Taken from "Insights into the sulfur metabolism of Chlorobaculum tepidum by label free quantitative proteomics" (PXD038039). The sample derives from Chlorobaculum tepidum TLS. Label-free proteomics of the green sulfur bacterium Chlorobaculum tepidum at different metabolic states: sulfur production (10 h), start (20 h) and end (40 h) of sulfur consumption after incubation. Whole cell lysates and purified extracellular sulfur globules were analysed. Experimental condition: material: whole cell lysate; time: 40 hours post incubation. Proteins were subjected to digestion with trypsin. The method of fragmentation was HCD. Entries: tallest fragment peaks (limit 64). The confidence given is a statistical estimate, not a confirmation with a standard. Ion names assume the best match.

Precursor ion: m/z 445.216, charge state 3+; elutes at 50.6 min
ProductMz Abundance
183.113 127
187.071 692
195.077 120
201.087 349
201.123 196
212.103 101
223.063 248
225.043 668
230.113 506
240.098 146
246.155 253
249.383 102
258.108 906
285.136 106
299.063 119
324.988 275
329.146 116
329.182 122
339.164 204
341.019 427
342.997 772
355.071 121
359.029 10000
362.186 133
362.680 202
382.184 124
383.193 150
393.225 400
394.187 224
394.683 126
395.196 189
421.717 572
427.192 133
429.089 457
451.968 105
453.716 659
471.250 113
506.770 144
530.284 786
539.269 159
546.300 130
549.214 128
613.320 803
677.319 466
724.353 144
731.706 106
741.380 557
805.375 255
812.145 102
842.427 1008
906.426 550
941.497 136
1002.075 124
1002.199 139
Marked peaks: 246.155: y2; 393.225: y3; 530.284: y4; 677.319: y5; 339.164: y5²⁺; 805.375: y6; 906.426: y7; 453.716: y7²⁺; 258.108: b3; 329.146: b4; 613.320: y5-CH4SO; 741.380: y6-CH4SO; 394.683: y6-NH3²⁺; 842.427: y7-CH4SO; 421.717: y7-CH4SO²⁺; 941.497: y8-CH4SO; 240.098: b3-H2O; 230.113: a3; 329.182: internal VTQ
Shortlist:
  AGEAVTQM(ox)HFAR (confidence 99%)
Mods: oxidation on M8
Chemical formula: C56H88N18O18S
Calculated monoisotopic mass: 1332.6245 Da
Matched intensity: 33%
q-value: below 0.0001
From protein: Phosphomethylpyrimidine synthase (thiC, Q8KCH9)
Organism: Chlorobaculum tepidum